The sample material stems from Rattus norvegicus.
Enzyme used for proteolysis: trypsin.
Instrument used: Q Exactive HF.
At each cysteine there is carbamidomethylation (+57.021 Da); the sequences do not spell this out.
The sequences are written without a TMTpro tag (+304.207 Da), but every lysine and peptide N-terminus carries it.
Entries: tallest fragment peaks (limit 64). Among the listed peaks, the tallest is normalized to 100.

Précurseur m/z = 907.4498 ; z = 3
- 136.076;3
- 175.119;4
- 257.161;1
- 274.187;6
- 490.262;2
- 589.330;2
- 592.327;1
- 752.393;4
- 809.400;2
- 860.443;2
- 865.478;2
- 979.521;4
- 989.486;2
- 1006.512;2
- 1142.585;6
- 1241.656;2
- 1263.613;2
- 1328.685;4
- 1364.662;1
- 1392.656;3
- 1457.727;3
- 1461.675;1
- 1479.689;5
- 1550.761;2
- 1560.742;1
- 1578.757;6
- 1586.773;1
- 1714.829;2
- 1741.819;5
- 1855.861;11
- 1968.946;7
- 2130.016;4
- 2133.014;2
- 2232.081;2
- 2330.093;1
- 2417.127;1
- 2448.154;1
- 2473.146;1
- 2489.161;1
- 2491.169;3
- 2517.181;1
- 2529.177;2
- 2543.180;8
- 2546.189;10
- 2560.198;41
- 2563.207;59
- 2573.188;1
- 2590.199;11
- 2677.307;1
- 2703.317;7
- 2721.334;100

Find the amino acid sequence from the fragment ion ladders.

Precursor record: m/z 907.4498 | charge 3+ | neutral mass 2719.328 Da.

y ions in order from the C-terminus, measured from water plus a proton (19.018):
y1 175.119: +156.101 = R
y2 274.187: +99.068 = V
y4 490.262: +216.075 = a gap consistent with D + T, or E + S
y5 589.330: +99.068 = V
y6 752.393: +163.063 = Y
y7 865.478: +113.085 = L/I
y8 979.521: +114.043 = N
y9 1142.585: +163.064 = Y
y10 1241.656: +99.071 = V
y11 1328.685: +87.029 = S
y12 1457.727: +129.042 = E
y13 1586.773: +129.046 = E
y14 1714.829: +128.056 = Q
MH+ minus the last y ion: 1005.51 = an unresolved gap

b ladder, starting at 1.007 for a proton, read from the N-terminus:
b? 592.327: +591.320 = a gap consistent with T + W, after taking off the terminal +304.21
b? 1006.512: +414.185 = an unresolved gap
b? 1263.613: +257.101 = a gap consistent with A + W, or C(+57.02) + P, or E + Q
b? 1392.656: +129.043 = E
b? 1479.689: +87.033 = S
b? 1578.757: +99.068 = V
b? 1741.819: +163.062 = Y
b? 1855.861: +114.042 = N
b? 1968.946: +113.085 = L/I

So far the sequence reads [591.320 Da][414.185 Da]QEESVYNLYV[216.075 Da]VR, with masses in place of the unread parts. L = Leu or Ile.

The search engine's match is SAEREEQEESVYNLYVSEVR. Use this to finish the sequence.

The gap of 591.320 is (+304.21)-SAE, calculated 591.319.
The gap of 414.185 is REE, calculated 414.186.
The gap of 216.075 is SE, calculated 216.075.
Whole peptide: calculated 2719.326 Da, measured 2719.328.

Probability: 99%
Assigned peaks:
| m/z | ion |
|---|---|
| 136.076 | immonium Y |
| 175.119 | y1 |
| 257.161 | y2-NH3 |
| 274.187 | y2 |
| 490.262 | y4 |
| 589.330 | y5 |
| 592.327 | b3 |
| 752.393 | y6 |
| 860.443 | b5-NH3 |
| 865.478 | y7 |
| 979.521 | y8 |
| 989.486 | b6-NH3 |
| 1006.512 | b6 |
| 1142.585 | y9 |
| 1241.656 | y10 |
| 1263.613 | b8 |
| 1328.685 | y11 |
| 1364.662 | a9 |
| 1392.656 | b9 |
| 1457.727 | y12 |
| 1461.675 | b10-H2O |
| 1479.689 | b10 |
| 1550.761 | a11 |
| 1560.742 | b11-H2O |
| 1578.757 | b11 |
| 1586.773 | y13 |
| 1714.829 | y14 |
| 1741.819 | b12 |
| 1855.861 | b13 |
| 1968.946 | b14 |
| 2529.177 | b19-NH3 |